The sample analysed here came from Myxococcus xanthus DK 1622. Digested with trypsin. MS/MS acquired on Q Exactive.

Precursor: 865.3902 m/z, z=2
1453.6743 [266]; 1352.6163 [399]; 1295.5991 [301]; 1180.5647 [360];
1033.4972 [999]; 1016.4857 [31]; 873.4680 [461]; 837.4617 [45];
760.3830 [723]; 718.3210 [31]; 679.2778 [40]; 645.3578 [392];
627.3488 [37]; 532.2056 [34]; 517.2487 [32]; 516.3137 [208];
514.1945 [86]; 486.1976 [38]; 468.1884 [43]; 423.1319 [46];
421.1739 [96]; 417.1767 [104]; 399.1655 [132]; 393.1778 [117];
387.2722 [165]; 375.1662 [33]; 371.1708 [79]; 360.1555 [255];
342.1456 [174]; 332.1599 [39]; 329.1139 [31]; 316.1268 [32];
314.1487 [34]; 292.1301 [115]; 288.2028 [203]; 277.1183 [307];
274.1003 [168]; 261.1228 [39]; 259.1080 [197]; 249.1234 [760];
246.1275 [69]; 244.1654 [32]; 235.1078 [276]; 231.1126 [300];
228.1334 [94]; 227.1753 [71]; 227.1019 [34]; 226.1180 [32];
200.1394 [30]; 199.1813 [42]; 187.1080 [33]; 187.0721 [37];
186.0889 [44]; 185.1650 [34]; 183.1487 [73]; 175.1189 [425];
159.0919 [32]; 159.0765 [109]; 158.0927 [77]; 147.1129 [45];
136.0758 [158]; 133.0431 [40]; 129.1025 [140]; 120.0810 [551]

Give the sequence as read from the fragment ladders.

The precursor at m/z 865.3902, charge 2+, has a neutral mass of 1728.766 Da.

The y ladder begins at 19.018 (water plus a proton) and is read from the C-terminus:
y1 175.1189: +156.1011 = R
y2 288.2028: +113.0839 = L/I
y3 387.2722: +99.0694 = V
y4 516.3137: +129.0415 = E
y5 645.3578: +129.0441 = E
y6 760.3830: +115.0252 = D
y7 873.4680: +113.0850 = L/I
y8 1033.4972: +160.0292 = C(+57.02)
y9 1180.5647: +147.0675 = F
y10 1295.5991: +115.0344 = maybe D
y11 1352.6163: +57.0172 = G
y12 1453.6743: +101.0580 = T
From the final y ion to the full peptide (MH+): 276.10 = a gap (could be E + F, in either order)

Sequence with mass gaps: [gap 276.10]TG[gap 115.0344]FC[Carbamidomethyl]LDEEVLR. L stands for leucine or isoleucine, which have the same mass.

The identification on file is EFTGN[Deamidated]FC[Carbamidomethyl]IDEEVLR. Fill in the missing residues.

276.10 Da is EF, whose residues add up to 276.111.
115.0344 Da is N[Deamidated], whose residues add up to 115.027.
Peptide mass: 1728.767 Da (calculated).

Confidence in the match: confident
Ions assigned: 175.1189 y1 +R, 288.2028 y2 +L, 387.2722 y3 +V, 516.3137 y4 +E, 645.3578 y5 +E, 760.3830 y6 +D, 873.4680 y7 +I, 1033.4972 y8 +C[Carbamidomethyl], 517.2487 y8++, 1180.5647 y9 +F, 1295.5991 y10 +N[Deamidated], 1352.6163 y11 +G, 1453.6743 y12 +T, 277.1183 b2 +EF, 158.0927 y1-NH3, 627.3488 y5-H2O, 259.1080 b2-H2O, 360.1555 b3-H2O, 417.1767 b4-H2O, 532.2056 b5-H2O, 679.2778 b6-H2O, 249.1234 a2, 159.0765 internal TG, 421.1739 internal FTGN[Deamidated], 423.1319 internal N[Deamidated]FC[Carbamidomethyl], 120.0810 immonium F, 133.0431 immonium C(cam)